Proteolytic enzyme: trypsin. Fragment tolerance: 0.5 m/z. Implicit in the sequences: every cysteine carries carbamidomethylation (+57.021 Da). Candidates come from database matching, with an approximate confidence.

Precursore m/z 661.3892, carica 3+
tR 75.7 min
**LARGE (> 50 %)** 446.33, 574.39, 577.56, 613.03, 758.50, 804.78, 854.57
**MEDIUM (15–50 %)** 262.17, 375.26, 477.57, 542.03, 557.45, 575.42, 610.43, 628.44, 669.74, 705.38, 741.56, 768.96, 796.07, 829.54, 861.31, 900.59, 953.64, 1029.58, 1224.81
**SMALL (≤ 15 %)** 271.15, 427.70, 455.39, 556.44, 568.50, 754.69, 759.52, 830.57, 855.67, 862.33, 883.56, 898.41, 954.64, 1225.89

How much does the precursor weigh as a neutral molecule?
1981.146 Da = 3 × (m/z − 1.00728).

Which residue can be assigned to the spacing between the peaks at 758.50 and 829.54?
Subtraction gives 71.04, which matches the residue mass of alanine (A) (71.04).

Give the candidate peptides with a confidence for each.
- LQSSLVLLVEAALAQALDK, probability 99%

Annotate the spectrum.
262.17 y2
375.26 y3
446.33 y4
477.57 b9++
542.03 b10++
557.45 y5-NH3
568.50 b11-H2O++
574.39 y5
575.42 y5 iso1
577.56 b11++
610.43 b6-H2O
613.03 b12++
628.44 b6
669.74 b13++
705.38 b14++
741.56 b7
758.50 y7
759.52 y7 iso1
768.96 b15++
804.78 b16++
829.54 y8
830.57 y8 iso1
854.57 b8
855.67 b8 iso1
861.31 b17++
883.56 y9-NH3
900.59 y9
953.64 b9
954.64 b9 iso1
1029.58 y10
1224.81 b12
1225.89 b12 iso1

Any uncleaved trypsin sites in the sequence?
No, none.